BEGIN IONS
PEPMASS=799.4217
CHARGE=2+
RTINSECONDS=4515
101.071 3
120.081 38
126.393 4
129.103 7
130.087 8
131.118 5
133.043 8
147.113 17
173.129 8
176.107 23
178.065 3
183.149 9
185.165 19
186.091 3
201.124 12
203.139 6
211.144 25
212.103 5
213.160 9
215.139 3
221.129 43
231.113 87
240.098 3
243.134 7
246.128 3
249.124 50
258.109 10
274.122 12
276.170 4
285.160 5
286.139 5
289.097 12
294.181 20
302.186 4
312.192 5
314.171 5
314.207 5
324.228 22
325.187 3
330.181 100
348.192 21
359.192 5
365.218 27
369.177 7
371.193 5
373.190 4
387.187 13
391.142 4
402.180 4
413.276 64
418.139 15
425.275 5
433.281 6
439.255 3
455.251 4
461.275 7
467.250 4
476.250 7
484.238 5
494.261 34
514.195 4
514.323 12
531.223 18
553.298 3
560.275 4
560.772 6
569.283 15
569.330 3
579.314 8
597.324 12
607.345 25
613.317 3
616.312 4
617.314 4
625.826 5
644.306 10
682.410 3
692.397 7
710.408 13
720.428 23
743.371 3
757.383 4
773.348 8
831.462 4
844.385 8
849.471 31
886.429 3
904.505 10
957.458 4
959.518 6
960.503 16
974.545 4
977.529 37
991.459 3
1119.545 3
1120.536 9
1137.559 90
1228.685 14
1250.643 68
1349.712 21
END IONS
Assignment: no reliable match

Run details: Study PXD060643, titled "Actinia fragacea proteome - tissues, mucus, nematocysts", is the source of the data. Source species: Actinia fragacea. Conditions of this sample: extract: SDT buffer protein extract, trypsin digest. The digestion used trypsin. The instrument in this experiment was Q Exactive HF; ions were fragmented by HCD.